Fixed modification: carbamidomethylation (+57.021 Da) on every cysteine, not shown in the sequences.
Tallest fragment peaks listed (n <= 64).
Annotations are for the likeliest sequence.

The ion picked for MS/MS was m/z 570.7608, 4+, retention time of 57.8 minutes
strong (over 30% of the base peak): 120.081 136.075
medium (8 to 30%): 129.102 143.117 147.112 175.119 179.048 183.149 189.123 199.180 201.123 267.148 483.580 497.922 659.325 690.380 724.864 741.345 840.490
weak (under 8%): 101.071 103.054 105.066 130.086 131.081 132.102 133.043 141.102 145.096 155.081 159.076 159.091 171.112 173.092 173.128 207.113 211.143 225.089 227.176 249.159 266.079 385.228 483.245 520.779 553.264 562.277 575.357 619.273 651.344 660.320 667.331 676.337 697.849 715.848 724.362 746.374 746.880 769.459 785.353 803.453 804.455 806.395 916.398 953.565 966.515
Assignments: 175.119 y1 +R; 562.277 y4 +NLC; 659.325 y5 +P; 806.395 y6 +F; 741.345 y13(2+); 267.148 a2; 101.071 Q immonium; 120.081 F immonium; 133.043 C(cam) immonium
ID: FFSASCVPGADKGQFPNLCR with a sodium ion in place of a proton (+21.982 Da); the site is not settled
Confidence in the match: uncertain
Other possibilities: none found

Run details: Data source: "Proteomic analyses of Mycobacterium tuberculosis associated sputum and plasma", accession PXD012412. The study's record names Mycobacterium tuberculosis and Homo sapiens. Recorded for this sample: extract: FASP tryptic digest. Protein digestion was performed with trypsin. Spectra were recorded on Q Exactive using HCD fragmentation.